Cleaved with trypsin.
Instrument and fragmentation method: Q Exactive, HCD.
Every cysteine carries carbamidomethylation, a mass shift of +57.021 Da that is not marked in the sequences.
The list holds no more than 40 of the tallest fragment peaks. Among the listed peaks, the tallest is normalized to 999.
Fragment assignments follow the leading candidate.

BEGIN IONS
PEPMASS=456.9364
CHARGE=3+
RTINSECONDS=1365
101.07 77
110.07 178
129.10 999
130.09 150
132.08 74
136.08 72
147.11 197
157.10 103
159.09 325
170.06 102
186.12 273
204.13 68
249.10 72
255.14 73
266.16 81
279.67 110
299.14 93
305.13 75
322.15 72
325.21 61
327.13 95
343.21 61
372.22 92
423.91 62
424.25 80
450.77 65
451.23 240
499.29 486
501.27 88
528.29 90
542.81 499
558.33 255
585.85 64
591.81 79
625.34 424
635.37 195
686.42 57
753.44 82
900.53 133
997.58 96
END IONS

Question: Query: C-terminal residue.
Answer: K, that is, lysine.

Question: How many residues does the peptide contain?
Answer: It contains 14 residues.

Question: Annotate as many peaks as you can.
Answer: 129.10 = a2, 130.09 = y1-NH3, 147.11 = y1, 157.10 = b2, 186.12 = y2-H2O, 204.13 = y2, 372.22 = b4, 423.91 = y13+++, 424.25 = y13+++ M+1, 450.77 = y9++, 499.29 = y10++, 542.81 = y11++, 635.37 = y13++, 900.53 = y9, 997.58 = y10

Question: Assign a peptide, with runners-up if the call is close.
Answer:
- VGKSPPVRGSLSGK [99%]